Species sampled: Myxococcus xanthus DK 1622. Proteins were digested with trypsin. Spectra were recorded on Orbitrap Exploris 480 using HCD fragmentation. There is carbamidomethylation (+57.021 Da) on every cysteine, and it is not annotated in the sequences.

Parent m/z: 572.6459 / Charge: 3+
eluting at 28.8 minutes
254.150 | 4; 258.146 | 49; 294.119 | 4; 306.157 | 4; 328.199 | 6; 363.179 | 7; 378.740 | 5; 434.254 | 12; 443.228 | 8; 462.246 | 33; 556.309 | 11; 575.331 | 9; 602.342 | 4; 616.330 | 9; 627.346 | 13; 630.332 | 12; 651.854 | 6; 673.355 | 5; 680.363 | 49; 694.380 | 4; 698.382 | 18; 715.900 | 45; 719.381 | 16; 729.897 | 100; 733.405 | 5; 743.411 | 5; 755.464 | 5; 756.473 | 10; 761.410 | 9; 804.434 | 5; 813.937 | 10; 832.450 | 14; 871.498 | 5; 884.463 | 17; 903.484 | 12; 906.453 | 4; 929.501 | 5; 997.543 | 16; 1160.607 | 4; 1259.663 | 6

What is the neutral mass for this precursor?
1714.916 Da, calculated as (m/z − 1.00728) × 3.

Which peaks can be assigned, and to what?
254.150: internal-GVP
258.146: y3
306.157: internal-PHA
328.199: b3
363.179: internal-PHAG
443.228: b4
462.246: internal-PHAGV
556.309: b5
616.330: b11^2+
627.346: b6
651.854: b12^2+
680.363: b13^2+
698.382: b7
719.381: y8
729.897: b14^2+
813.937: b16^2+
884.463: b8
997.543: b9
1160.607: y12

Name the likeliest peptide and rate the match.
  AKQDLAAWLPHAGVPAA 99%

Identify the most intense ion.
The peak at m/z 729.897 belongs to b14^2+, i.e. the first 14 residues (AKQDLAAWLPHAGV), charge 2+.

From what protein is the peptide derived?
Methylenetetrahydrofolate--tRNA-(uracil-5-)-methyltransferase TrmFO (trmFO, Q9S449), residues 430 to 446.

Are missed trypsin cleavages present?
Missed sites: 1, after K2.

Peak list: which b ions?
b3, b4, b5, b6, b7, b8, b9, b11, b12, b13, b14 and b16.